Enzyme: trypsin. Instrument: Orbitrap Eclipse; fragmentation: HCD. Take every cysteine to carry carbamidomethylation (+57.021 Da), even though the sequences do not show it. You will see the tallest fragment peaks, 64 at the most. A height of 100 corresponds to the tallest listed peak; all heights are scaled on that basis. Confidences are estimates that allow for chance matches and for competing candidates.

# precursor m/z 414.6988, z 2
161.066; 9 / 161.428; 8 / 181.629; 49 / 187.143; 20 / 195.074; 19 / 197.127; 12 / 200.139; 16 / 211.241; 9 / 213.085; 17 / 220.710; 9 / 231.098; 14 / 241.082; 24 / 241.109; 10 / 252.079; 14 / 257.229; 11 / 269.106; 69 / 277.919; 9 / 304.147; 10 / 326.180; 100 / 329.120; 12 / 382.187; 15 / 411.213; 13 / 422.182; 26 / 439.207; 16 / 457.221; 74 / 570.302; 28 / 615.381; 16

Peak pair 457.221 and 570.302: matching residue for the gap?
gap=113.081; residue=leucine or isoleucine (L/I); residue mass=113.084

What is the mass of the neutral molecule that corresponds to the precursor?
First m/z − 1.00728, then × 2: 827.383 Da.

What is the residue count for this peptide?
Residues: 7.

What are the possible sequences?
EEIMHGL
Confidence in the match: 95%

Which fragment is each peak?
* 326.18 = y3
* 457.22 = y4
* 570.30 = y5
* 241.08 = b2-H2O
* 231.10 = a2

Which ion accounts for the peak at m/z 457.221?
For m/z 457.221, the assignment is y4: the last 4 residues (MHGL), charge 1+.

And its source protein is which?
26S proteasome regulatory subunit RPN5 (RPN5, Q12250), residues 436 to 442.

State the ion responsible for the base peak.
The peak at m/z 326.180 belongs to y3, i.e. the last 3 residues (HGL), charge 1+.